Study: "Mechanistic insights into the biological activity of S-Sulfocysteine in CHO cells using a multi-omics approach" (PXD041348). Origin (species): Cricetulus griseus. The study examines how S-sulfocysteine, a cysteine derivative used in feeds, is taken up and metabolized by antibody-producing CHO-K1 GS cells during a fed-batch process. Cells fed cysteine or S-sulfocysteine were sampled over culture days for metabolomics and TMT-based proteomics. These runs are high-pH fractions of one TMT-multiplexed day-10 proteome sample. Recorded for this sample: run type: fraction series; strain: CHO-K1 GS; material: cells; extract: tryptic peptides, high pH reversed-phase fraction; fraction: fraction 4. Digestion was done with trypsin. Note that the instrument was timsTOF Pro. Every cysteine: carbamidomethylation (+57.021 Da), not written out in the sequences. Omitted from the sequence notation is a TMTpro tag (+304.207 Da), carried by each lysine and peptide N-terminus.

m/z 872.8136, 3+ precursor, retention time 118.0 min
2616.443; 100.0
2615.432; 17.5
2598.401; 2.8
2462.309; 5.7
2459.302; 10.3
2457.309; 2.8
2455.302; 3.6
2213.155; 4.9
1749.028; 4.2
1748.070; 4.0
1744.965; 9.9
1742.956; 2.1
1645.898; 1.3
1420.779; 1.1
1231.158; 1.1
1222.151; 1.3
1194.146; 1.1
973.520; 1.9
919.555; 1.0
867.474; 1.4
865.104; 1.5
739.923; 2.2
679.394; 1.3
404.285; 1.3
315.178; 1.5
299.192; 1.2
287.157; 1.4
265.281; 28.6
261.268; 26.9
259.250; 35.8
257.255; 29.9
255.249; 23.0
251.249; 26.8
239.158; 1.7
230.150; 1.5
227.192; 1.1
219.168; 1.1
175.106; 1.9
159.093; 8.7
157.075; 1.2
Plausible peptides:
  VSTSWSSVGAAFNVKPQSR (60%)
Precursor neutral mass: 2615.419 Da
Fragment matches:
  159.093 imm(W)
  404.285 b1
  679.394 b4
  739.923 y11^2
  867.474 y14-H2O^2
  919.555 y5
  2213.155 y18
  2616.443 precursor